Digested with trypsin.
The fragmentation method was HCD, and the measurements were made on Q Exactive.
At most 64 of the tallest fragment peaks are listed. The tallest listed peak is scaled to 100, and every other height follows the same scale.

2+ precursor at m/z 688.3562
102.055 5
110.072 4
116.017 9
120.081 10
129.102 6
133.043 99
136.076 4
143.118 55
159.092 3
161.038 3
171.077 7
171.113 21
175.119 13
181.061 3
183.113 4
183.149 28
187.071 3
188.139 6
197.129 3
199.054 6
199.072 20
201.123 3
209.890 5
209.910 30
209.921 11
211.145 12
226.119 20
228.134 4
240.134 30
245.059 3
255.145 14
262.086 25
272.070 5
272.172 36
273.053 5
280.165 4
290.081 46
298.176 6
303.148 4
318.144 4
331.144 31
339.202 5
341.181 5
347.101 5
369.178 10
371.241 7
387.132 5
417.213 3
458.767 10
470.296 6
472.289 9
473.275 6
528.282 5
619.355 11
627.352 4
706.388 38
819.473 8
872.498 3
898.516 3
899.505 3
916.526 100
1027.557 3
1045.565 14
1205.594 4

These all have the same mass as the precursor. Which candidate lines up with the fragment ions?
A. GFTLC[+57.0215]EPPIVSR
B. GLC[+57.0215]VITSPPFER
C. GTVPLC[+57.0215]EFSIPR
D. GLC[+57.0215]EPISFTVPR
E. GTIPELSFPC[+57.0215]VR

Answer D: GLC[+57.0215]EPISFTVPR.

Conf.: 99%
Explained peaks: imm(E) at 102.055; imm(F) at 120.081; imm(C(cam)) at 133.043; a2 at 143.118; b2 at 171.113; y1 at 175.119; int. IS-H2O at 183.113; int. PI-CO at 183.149; int. VP at 197.129; int. IS at 201.123; int. PI at 211.145; y2-NH3 at 255.145; int. C[+57.0215]E-CO at 262.086; int. C[+57.0215]E-H2O at 272.070; y2 at 272.172; int. PIS-H2O at 280.165; int. C[+57.0215]E at 290.081; int. PIS at 298.176; a3 at 303.148; b3 at 331.144; y3 at 371.241; int. C[+57.0215]EP at 387.132; y8^2 at 458.767; y4 at 472.289; y5 at 619.355; y6 at 706.388; y7 at 819.473; y8-H2O at 898.516; y8-NH3 at 899.505; y8 at 916.526; y9-H2O at 1027.557; y9 at 1045.565; y10 at 1205.594